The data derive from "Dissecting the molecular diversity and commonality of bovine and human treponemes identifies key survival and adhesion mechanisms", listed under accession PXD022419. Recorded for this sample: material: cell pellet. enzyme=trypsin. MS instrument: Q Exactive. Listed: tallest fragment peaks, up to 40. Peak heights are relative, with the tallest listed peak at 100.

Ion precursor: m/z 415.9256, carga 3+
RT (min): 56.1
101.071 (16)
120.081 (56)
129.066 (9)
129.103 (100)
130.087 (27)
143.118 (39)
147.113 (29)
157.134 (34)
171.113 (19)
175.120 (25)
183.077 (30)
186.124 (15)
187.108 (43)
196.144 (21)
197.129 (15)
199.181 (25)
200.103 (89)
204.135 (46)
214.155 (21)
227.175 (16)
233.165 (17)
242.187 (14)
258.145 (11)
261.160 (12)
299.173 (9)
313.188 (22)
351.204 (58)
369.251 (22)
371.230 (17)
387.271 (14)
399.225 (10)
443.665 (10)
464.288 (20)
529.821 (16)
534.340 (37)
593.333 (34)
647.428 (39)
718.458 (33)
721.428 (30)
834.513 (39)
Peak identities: 101.071 (immonium Q), 120.081 (immonium F), 129.103 (y1-H2O), 130.087 (y1-NH3), 143.118 (a2), 147.113 (y1), 171.113 (b2), 186.124 (y2-H2O), 187.108 (y2-NH3), 199.181 (internal-II-CO), 200.103 (internal-AQ), 204.135 (y2), 227.175 (internal-II), 233.165 (internal-IF-CO), 242.187 (internal-IK), 258.145 (internal-KE), 261.160 (internal-IF), 299.173 (b3), 313.188 (internal-AQI), 351.204 (y3), 371.230 (internal-IKE), 464.288 (y4), 529.821 (y9-NH3++), 593.333 (y5), 721.428 (y6), 834.513 (y7)
Peptide matches: {"VAQIIKEIFGK": "99%"}
Modifications: none; Molecular formula: C59H100N14O15; Share of listed intensity explained: 72%; Bonds covered: 9 of 10; Source protein: Chaperone protein DnaK (dnaK, A0AA87TFF2); Protein positions: 342-352; Measured neutral mass: 1244.755 Da; Residues whose order the peaks leave open: V1-A2